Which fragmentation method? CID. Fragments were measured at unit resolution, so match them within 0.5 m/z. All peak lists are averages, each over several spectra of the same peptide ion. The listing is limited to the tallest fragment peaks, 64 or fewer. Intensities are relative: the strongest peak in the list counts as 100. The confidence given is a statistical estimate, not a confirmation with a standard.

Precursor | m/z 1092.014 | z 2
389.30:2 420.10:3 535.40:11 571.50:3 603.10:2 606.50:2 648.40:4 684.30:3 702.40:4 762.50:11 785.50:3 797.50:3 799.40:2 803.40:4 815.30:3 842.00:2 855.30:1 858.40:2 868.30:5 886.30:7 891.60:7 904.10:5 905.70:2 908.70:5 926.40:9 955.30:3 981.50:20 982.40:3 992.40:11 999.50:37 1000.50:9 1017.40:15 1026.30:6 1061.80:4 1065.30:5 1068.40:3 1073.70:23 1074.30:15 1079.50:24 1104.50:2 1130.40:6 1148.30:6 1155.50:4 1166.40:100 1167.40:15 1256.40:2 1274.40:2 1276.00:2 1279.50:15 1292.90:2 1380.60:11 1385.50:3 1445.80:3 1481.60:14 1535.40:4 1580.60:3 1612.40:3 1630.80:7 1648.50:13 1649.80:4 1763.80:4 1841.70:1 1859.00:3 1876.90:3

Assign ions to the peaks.
| m/z | ion |
|---|---|
| 420.10 | y(3) +LC[+57.0215]K |
| 535.40 | y(4) +D |
| 648.40 | y(5) +L |
| 762.50 | y(6) +N |
| 891.60 | y(7) +E |
| 992.40 | y(8) +T |
| 1079.50 | y(9) +S |
| 1166.40 | y(10) +S |
| 1279.50 | y(11) +I |
| 1380.60 | y(12) +T |
| 1481.60 | y(13) +T |
| 1580.60 | y(14) +V |
| 603.10 | b(5) |
| 702.40 | b(6) +V |
| 803.40 | b(7) +T |
| 1017.40 | b(9) +TI |
| 1104.50 | b(10) +S |
| 1648.50 | b(15) |
| 1763.80 | b(16) +D |
| 1876.90 | b(17) +L |
| 926.40 | y(16)-H2O++ |
| 684.30 | b(6)-H2O |
| 886.30 | b(8)-H2O |
| 999.50 | b(9)-H2O |
| 1274.40 | b(12)-H2O |
| 1630.80 | b(15)-H2O |
| 1859.00 | b(17)-H2O |
| 1000.50 | b(9)-H2O isotope |
| 1167.40 | y(10) isotope |

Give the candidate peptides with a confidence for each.
ALEC[+57.0215]EVTTISSTENLDLC[+57.0215]K
P(correct): 99%

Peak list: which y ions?
y3, y4, y5, y6, y7, y8, y9, y10, y11, y12, y13 and y14.